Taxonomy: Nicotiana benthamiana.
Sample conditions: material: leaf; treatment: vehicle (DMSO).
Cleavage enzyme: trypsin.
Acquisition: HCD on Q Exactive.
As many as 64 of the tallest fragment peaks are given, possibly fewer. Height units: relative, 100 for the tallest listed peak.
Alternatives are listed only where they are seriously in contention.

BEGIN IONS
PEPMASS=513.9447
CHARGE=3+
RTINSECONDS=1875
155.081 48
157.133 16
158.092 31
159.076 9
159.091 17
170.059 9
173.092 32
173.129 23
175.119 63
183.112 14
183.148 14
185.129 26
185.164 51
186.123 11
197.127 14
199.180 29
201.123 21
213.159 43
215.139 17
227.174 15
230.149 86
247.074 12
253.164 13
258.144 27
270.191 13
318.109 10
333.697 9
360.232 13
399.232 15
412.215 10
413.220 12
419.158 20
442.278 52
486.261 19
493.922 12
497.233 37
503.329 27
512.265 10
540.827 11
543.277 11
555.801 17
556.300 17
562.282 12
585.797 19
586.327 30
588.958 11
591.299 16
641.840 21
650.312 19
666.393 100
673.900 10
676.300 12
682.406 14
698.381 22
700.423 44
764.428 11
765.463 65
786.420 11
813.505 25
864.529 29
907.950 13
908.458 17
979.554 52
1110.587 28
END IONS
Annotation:
mz,ion
158.092,y1-17
159.076,b1
175.119,y1
230.149,a2
258.144,b2
318.109,AMD internal
333.697,y5^2
412.215,b4-18
419.158,TAMD internal
503.329,y4
555.801,y9^2
556.300,y9^2+i
641.840,y11^2
666.393,y5
676.300,b6
765.463,y6
864.529,y7
979.554,y8
1110.587,y9
Best hit: [Carbamidomethyl]-TVTAMDVVYSLKR
Conf.: fair, 80%
Alternative assignments: something unlisted - speculative, 20%
Observed mass: 1538.812 Da